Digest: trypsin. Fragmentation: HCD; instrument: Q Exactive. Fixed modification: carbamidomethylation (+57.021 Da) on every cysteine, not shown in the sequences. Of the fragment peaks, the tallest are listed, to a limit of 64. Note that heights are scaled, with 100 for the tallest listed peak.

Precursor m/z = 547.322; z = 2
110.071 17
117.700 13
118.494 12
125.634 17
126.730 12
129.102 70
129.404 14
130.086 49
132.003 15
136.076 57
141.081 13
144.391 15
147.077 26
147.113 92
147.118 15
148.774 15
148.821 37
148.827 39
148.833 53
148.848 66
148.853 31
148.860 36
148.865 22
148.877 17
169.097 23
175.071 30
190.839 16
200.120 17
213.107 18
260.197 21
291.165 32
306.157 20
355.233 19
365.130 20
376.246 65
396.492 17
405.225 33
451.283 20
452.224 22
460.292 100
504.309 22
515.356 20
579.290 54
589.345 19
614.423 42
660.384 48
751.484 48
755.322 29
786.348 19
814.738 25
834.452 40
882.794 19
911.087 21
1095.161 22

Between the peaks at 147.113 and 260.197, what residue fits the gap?
Peak-to-peak difference 113.084; matches leucine or isoleucine (L/I), residue mass 113.084.

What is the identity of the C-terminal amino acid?
Lysine (K).

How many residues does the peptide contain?
It has 11 residues.

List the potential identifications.
SSPAHVIAAIK - firm

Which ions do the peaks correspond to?
- 147.11: y1+
- 260.20: y2+
- 515.36: y5+
- 614.42: y6+
- 751.48: y7+
- 376.25: y7++
- 460.29: y9++
- 175.07: b2+
- 579.29: b6+
- 834.45: b9+
- 129.10: y1-H2O+
- 130.09: y1-NH3+
- 147.08: a2+
- 306.16: PAH internal
- 355.23: VIAA internal
- 405.23: PAHV internal
- 589.35: PAHVIA internal
- 110.07: Imm-H

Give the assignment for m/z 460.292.
That peak, m/z 460.292, is y9++: the last 9 residues (PAHVIAAIK), charge 2+.